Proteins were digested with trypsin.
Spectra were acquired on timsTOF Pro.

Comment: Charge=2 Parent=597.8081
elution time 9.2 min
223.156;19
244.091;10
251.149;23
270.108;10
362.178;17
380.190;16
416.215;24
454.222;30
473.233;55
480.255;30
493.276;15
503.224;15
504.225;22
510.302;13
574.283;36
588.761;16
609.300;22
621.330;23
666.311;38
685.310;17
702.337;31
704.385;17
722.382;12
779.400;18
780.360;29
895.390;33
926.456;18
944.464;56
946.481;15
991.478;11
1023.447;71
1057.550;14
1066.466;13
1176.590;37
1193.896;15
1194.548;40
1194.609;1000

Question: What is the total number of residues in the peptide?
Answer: The peptide has 11 residues.

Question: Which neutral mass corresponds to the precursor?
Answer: The calculation (m/z − 1.00728) × 2 returns 1193.602 Da.

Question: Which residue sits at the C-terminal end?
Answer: Residue: lysine (K).

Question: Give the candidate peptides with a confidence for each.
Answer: HIELQTGPDGK
Confidence in the match: 0.99

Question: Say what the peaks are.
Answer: 416.215 (y4), 473.233 (y5), 574.283 (y6), 702.337 (y7), 944.464 (y9), 1057.550 (y10), 251.149 (b2), 380.190 (b3), 493.276 (b4), 621.330 (b5), 722.382 (b6), 779.400 (b7), 991.478 (b9), 685.310 (y7-17), 926.456 (y9-18), 362.178 (b3-18), 223.156 (a2), 1194.609 (parent), 270.108 (int(GPD))